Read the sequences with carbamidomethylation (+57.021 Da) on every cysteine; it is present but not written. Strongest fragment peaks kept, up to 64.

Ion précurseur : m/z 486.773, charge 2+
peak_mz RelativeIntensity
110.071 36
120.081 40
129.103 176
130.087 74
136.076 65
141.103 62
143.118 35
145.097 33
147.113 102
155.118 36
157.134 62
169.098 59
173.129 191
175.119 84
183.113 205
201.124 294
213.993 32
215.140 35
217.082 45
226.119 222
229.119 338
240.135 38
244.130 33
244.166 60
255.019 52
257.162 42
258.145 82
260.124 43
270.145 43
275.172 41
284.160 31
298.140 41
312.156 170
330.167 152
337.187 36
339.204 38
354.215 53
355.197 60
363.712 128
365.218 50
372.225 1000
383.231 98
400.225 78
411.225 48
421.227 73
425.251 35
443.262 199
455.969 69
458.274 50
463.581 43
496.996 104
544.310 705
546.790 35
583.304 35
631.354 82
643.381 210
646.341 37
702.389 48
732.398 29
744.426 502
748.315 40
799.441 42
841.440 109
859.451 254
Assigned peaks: 147.113 -> y1 +K, 275.172 -> y2 +Q, 372.225 -> y3 +P, 443.262 -> y4 +A, 544.310 -> y5 +T, 643.381 -> y6 +V, 744.426 -> y7 +T, 859.451 -> y8 +D, 229.119 -> b2 +LD, 330.167 -> b3 +T, 129.103 -> y1-H2O, 130.087 -> y1-NH3, 257.162 -> y2-H2O, 258.145 -> y2-NH3, 354.215 -> y3-H2O, 355.197 -> y3-NH3, 425.251 -> y4-H2O, 363.712 -> y7-H2O^2, 841.440 -> y8-H2O, 421.227 -> y8-H2O^2, 312.156 -> b3-H2O, 411.225 -> b4-H2O, 583.304 -> b6-H2O, 201.124 -> a2, 141.103 -> int AP-CO, 169.098 -> int AP, 217.082 -> int DT, 226.119 -> int PQ, 270.145 -> int TAP
Interpretation: LDTVTAPQK [99%]
Modifications: none | Molecular formula: C42H73N11O15 | Cleavages seen: 8 of 8 | Protein's organism: Homo sapiens | Order not shown by the fragments: none

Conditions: Biological source: Homo sapiens. Fragmented using HCD.